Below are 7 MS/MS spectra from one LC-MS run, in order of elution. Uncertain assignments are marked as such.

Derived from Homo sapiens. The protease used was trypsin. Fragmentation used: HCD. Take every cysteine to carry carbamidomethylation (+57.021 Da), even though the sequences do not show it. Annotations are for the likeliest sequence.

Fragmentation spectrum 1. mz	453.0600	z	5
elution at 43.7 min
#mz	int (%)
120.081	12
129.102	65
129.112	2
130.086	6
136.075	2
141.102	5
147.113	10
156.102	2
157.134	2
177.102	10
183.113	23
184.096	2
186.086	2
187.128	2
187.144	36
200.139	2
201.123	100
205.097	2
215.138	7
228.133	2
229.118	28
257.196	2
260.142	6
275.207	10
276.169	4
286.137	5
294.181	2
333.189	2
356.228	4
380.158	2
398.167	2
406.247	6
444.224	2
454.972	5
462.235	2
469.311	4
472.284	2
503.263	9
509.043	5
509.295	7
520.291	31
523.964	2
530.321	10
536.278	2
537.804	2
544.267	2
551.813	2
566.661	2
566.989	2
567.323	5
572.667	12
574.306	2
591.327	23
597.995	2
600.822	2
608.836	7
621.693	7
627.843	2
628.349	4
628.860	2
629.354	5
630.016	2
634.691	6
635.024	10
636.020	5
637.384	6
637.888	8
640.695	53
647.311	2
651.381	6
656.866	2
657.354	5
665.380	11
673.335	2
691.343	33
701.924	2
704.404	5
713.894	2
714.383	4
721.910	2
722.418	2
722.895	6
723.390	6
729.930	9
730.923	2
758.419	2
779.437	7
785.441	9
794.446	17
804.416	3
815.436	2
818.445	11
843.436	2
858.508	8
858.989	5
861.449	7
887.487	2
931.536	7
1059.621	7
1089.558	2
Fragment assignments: 147.113 y1 +K, 275.207 y2 +K, 406.247 y3 +M, 520.291 y4 +N, 591.327 y5 +A, 704.404 y6 +I, 818.445 y7 +N, 931.536 y8 +L, 1059.621 y9 +K, 530.321 y9++, 637.384 y11++ +TI, 729.930 y13++ +GQ, 794.446 y14++ +E, 858.508 y15++ +K, 572.667 y15+++, 621.693 y16+++ +F, 640.695 y17+++ +G, 229.118 b2 +LD, 1089.558 b10, 722.418 b13++ +IKL, 779.437 b14++ +N, 129.102 y1-H2O, 130.086 y1-NH3, 257.196 y2-H2O, 503.263 y4-NH3, 574.306 y5-NH3, 785.441 y14-H2O++, 657.354 b6-NH3, 843.436 b8-NH3, 536.278 b10-H2O++, 656.866 b12-H2O++, 713.894 b13-NH3++, 201.123 a2, 177.102 internal-GF-CO, 186.086 internal-GQ, 187.144 internal-TI-CO, 200.139 internal-LN-CO, 205.097 internal-GF, 215.138 internal-TI, 228.133 internal-LN, 260.142 internal-MK, 276.169 internal-FK, 286.137 internal-DLG, 333.189 internal-GFK, 356.228 internal-KLN, 462.235 internal-GFKE, 469.311 internal-IKLN, 120.081 imm. F, 637.888 y11++ M+1
ID: LDLGFKEGQTIKLNIANMKK
Confidence: 99%

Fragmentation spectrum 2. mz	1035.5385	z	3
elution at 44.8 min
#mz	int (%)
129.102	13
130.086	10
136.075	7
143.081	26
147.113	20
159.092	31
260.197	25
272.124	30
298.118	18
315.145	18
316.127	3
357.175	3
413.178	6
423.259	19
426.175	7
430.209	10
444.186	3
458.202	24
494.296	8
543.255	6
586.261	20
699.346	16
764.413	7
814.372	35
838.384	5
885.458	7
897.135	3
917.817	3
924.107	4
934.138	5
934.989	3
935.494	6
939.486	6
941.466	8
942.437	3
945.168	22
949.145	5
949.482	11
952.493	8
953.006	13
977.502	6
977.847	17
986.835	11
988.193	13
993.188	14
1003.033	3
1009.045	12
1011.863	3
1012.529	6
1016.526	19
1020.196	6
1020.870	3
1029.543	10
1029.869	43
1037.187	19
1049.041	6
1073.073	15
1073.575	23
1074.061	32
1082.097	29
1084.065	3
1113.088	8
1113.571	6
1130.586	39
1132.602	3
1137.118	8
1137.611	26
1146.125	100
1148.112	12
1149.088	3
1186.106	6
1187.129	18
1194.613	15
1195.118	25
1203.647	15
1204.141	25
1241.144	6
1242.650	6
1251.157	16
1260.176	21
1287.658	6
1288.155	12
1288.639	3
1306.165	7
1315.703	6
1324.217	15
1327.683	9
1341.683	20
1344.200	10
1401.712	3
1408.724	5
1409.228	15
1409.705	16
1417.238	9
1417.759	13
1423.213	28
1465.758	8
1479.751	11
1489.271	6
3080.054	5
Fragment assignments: 147.113 y1 +K, 260.197 y2 +I, 423.259 y3 +Y, 494.296 y4 +A, 1082.097 y19++, 1146.125 y20++ +Q, 1203.647 y21++ +D, 1260.176 y22++ +L, 1324.217 y23++ +Q, 1417.238 y24++ +W, 945.168 y24+++, 1011.863 y26+++ +AE, 143.081 b2 +AA, 272.124 b3 +E, 458.202 b4 +W, 586.261 b5 +Q, 699.346 b6 +L, 814.372 b7 +D, 942.437 b8 +Q, 941.466 b16++, 1084.065 b19++ +ITA, 1148.112 b20++ +K, 1306.165 b23++ +GQM, 1341.683 b24++ +A, 1423.213 b25++ +Y, 1479.751 b26++ +I, 129.102 y1-H2O, 130.086 y1-NH3, 1073.575 y19-NH3++, 1137.118 y20-H2O++, 1137.611 y20-NH3++, 1195.118 y21-NH3++, 1315.703 y23-NH3++, 1408.724 y24-NH3++, 430.209 a4, 1029.543 p-H2O+++, 1029.869 p-NH3+++, 298.118 internal-EW-H2O, 315.145 internal-WQ, 316.127 internal-EW, 357.175 internal-QLD, 426.175 internal-EWQ-H2O, 444.186 internal-EWQ, 543.255 internal-WQLD, 136.075 imm. Y, 159.092 imm. W, 1204.141 y21++ M+1, 1409.228 y24-NH3++ M+1
ID: AAEWQLDQPSWSGRLRITAKGQMAYIK
Confidence: 99%

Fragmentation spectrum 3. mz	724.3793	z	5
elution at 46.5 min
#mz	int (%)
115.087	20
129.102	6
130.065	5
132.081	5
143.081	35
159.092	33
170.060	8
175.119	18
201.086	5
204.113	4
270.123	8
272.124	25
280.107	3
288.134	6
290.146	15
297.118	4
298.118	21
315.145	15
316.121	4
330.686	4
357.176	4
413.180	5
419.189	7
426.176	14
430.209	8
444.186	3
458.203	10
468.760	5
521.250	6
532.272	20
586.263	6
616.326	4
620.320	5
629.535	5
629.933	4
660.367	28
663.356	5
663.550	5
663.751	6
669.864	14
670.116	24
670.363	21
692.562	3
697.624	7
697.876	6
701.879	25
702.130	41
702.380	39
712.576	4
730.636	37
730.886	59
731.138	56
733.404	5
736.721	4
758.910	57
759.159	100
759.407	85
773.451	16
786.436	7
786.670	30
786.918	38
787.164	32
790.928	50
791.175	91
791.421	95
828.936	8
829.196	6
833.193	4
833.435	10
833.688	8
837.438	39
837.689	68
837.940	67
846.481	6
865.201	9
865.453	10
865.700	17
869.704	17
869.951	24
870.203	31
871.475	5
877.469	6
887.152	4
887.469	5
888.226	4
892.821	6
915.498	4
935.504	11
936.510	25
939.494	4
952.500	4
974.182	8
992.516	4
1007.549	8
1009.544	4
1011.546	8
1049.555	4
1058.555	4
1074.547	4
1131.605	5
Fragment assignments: 175.119 y1 +R, 290.146 y2 +D, 419.189 y3 +E, 532.272 y4 +L, 660.367 y5 +K, 330.686 y5++, 773.451 y6 +I, 936.510 y7 +Y, 468.760 y7++, 1007.549 y8 +A, 892.821 y23+++, 935.504 y24+++ +Q, 1011.546 y26+++ +LD, 143.081 b2 +AA, 272.124 b3 +E, 458.203 b4 +W, 586.263 b5 +Q, 115.087 a2, 430.209 a4, 159.092 imm. W
ID: AAEWQLDQPSWSGRLRITAKGQMAYIKLEDR
Confidence: 90%

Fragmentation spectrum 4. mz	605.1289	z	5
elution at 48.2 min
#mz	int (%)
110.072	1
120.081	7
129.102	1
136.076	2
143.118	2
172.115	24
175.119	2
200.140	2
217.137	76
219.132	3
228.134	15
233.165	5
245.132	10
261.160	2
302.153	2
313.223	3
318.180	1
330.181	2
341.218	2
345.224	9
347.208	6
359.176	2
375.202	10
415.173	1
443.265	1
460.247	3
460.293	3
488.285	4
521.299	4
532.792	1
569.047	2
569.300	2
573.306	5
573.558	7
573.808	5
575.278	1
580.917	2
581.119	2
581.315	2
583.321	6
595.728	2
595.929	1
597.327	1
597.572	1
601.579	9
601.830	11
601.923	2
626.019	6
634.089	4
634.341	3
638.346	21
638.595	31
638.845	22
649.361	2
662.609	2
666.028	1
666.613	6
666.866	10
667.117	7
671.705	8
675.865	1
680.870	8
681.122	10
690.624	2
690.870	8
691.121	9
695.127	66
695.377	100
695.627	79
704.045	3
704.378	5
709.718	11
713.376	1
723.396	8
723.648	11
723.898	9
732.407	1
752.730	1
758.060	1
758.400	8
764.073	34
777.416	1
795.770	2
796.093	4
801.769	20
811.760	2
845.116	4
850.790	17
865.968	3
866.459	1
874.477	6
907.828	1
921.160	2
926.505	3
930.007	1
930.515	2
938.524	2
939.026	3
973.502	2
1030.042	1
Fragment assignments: 175.119 y1 +R, 345.224 y3 +IG, 460.247 y4 +D, 575.278 y5 +D, 521.299 y13+++, 874.477 y15++ +GE, 583.321 y15+++, 938.524 y16++ +K, 626.019 y16+++, 671.705 y17+++ +H, 709.718 y18+++ +N, 764.073 y19+++ +Y, 801.769 y20+++ +I, 850.790 y21+++ +F, 926.505 y24+++ +GGL, 245.132 b2 +MI, 302.153 b3 +G, 359.176 b4 +G, 732.407 b7 +LFI, 723.396 y12-NH3++, 865.968 y15-NH3++, 930.007 y16-NH3++, 217.137 a2, 228.134 internal-IGG, 318.180 internal-GLF, 341.218 internal-IGGL, 375.202 internal-GGLF, 415.173 internal-YNH, 110.072 imm. H, 120.081 imm. F, 136.076 imm. Y, 723.898 y12-NH3++ M+1, 930.515 y16-NH3++ M+1, 939.026 y16++ M+1
ID: MIGGLFIYNHKGEVLISRVYRDDIGR
Confidence: 99%

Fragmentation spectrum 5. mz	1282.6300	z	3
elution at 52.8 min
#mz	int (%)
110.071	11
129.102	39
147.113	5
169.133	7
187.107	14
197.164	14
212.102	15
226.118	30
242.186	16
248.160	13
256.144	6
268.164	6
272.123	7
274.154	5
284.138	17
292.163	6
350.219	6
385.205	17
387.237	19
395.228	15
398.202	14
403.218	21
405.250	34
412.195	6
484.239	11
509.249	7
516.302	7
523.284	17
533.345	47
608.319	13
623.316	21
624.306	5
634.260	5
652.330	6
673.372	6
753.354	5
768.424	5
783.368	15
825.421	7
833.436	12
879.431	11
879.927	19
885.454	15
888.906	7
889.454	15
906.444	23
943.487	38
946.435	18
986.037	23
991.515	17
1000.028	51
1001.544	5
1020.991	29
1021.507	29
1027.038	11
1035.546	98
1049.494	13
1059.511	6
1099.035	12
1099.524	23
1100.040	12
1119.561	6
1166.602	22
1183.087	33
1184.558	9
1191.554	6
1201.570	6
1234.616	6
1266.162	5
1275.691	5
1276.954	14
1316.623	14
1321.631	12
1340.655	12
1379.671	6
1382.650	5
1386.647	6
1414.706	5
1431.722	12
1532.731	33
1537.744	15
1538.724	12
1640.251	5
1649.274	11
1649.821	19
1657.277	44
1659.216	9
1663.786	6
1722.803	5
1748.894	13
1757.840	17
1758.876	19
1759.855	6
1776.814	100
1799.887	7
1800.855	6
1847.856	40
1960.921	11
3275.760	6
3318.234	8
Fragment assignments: 147.113 y1 +K, 248.160 y2 +T, 395.228 y3 +F, 523.284 y4 +Q, 652.330 y5 +E, 783.368 y6 +M, 946.435 y7 +Y, 1059.511 y8 +L, 1316.623 y10 +EQ, 1776.814 y14, 888.906 y14++, 1847.856 y15 +A, 1960.921 y16 +L, 1049.494 y17++ +H, 1099.035 y18++ +V, 1340.655 y23++, 1657.277 y29++, 292.163 b2 +KY, 405.250 b3 +L, 533.345 b4 +K, 1166.602 b10, 1649.821 b15, 825.421 b15++, 1748.894 b16 +V, 943.487 b17++ +H, 1000.028 b18++ +L, 1035.546 b19++ +A, 1799.887 b31++, 129.102 y1-H2O, 274.154 b2-H2O, 387.237 b3-H2O, 350.219 b6-H2O++, 623.316 b11-H2O++, 991.515 b18-NH3++, 1027.038 b19-NH3++, 1321.631 b24-NH3++, 1276.954 p-NH3+++, 242.186 internal-LK, 272.123 internal-GDV, 385.205 internal-IGDV, 484.239 internal-PTIGD, 110.071 imm. H
ID: KYLKPSGNMFPTIGDVHLAPFTDEQLYMEQFTK
Confidence: 99%

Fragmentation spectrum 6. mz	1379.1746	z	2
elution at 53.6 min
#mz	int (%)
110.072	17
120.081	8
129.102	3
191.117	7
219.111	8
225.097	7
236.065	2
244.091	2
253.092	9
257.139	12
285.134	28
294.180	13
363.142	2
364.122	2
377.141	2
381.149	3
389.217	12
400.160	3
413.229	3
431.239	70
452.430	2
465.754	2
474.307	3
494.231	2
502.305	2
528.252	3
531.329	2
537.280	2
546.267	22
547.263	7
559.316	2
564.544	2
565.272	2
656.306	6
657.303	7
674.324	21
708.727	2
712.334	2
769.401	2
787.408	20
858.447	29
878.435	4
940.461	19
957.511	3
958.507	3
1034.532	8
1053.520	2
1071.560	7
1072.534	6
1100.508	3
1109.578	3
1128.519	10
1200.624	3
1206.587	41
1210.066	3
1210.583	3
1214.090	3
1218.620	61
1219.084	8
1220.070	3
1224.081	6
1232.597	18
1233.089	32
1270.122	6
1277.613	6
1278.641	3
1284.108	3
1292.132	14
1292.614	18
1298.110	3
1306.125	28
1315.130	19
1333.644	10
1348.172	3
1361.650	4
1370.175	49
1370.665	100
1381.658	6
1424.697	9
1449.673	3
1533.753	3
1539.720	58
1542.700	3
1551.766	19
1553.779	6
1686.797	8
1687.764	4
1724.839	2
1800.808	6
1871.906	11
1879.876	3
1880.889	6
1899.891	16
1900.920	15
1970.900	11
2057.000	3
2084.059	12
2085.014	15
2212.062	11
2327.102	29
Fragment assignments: 294.180 y2 +FK, 431.239 y3 +H, 546.267 y4 +D, 674.324 y5 +Q, 787.408 y6 +L, 858.447 y7 +A, 957.511 y8 +V, 1071.560 y9 +N, 1218.620 y10 +F, 1333.644 y11 +D, 1551.766 y13 +AF, 1879.876 y16 +RGD, 940.461 y16++, 1128.519 y20++, 1270.122 y23++ +IGI, 219.111 b2 +AF, 389.217 b4 +IG, 502.305 b5 +I, 559.316 b6 +G, 878.435 b9 +FGD, 1034.532 b10 +R, 1206.587 b12 +GD, 1277.613 b13 +A, 1424.697 b14 +F, 1539.720 b15 +D, 1686.797 b16 +F, 1800.808 b17 +N, 1899.891 b18 +V, 2084.059 b20 +AL, 2212.062 b21 +Q, 2327.102 b22 +D, 1232.597 b23++ +H, 1306.125 b24++ +F, 129.102 y1-H2O, 413.229 y3-H2O, 528.252 y4-H2O, 656.306 y5-H2O, 657.303 y5-NH3, 769.401 y6-H2O, 1200.624 y10-H2O, 1533.753 y13-H2O, 1224.081 b23-NH3++, 191.117 a2, 474.307 a5, 531.329 a6, 1871.906 a18, 1370.175 p-H2O++, 1370.665 p-NH3++, 225.097 internal-DH-CO, 244.091 internal-QD, 253.092 internal-DH, 257.139 internal-HF-CO, 285.134 internal-HF, 381.149 internal-QDH, 400.160 internal-DHF, 494.231 internal-LQDH, 110.072 imm. H, 120.081 imm. F, 958.507 y8 M+1, 1233.089 b23++ M+1, 1880.889 y16 M+1
ID: AFIGIGFGDRGDAFDFNVALQDHFK
Confidence: 99%

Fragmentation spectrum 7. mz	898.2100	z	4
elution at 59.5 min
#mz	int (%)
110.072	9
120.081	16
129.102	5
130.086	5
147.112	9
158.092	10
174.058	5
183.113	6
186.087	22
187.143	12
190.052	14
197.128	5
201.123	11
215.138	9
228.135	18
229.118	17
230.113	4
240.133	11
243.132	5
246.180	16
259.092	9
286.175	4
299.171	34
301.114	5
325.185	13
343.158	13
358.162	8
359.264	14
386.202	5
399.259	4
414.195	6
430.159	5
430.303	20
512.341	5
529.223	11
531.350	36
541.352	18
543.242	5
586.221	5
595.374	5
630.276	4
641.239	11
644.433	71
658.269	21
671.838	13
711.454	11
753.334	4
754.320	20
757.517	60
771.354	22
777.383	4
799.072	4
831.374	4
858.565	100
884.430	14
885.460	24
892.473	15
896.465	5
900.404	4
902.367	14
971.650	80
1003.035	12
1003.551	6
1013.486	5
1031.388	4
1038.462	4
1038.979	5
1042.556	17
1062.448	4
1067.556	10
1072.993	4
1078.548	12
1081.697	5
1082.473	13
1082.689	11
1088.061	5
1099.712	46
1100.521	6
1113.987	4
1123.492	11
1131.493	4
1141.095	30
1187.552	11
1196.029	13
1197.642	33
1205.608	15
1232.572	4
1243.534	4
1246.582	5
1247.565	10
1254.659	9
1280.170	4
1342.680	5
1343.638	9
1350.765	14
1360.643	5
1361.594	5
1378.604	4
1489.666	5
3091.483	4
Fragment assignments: 147.112 y1 +K, 246.180 y2 +V, 359.264 y3 +I, 430.303 y4 +A, 531.350 y5 +T, 644.433 y6 +L, 757.517 y7 +L, 858.565 y8 +T, 971.650 y9 +L, 1099.712 y10 +Q, 229.118 b2 +ID, 343.158 b3 +N, 414.195 b4 +A, 529.223 b5 +D, 658.269 b6 +E, 771.354 b7 +L, 884.430 b8 +L, 1013.486 b9 +E, 1100.521 b10 +S, 1247.565 b11 +F, 1360.643 b12 +L, 1196.029 b21++, 129.102 y1-H2O, 130.086 y1-NH3, 1081.697 y10-H2O, 1082.689 y10-NH3, 541.352 y10-H2O++, 1280.170 y23-NH3++, 641.239 b6-NH3, 753.334 b7-H2O, 754.320 b7-NH3, 1343.638 b12-NH3, 1123.492 b20-NH3++, 201.123 a2, 386.202 a4, 630.276 a6, 158.092 internal-NA-CO, 186.087 internal-NA, 187.143 internal-LT-CO, 197.128 internal-LT-H2O, 215.138 internal-LT, 228.135 internal-QV, 230.113 internal-TQ, 243.132 internal-EL, 286.175 internal-LTA, 301.114 internal-DNA, 358.162 internal-DEL, 399.259 internal-LLTA, 430.159 internal-NADE, 110.072 imm. H, 120.081 imm. F
ID: IDNADELLESFLEGFHDESTQVQLTLLTAIVK with an M+1 precursor
Confidence: 60%
Other contenders: IDNADELLESFLEGFHDESTQ[Deamidated]VQLTLLTAIVK, 30%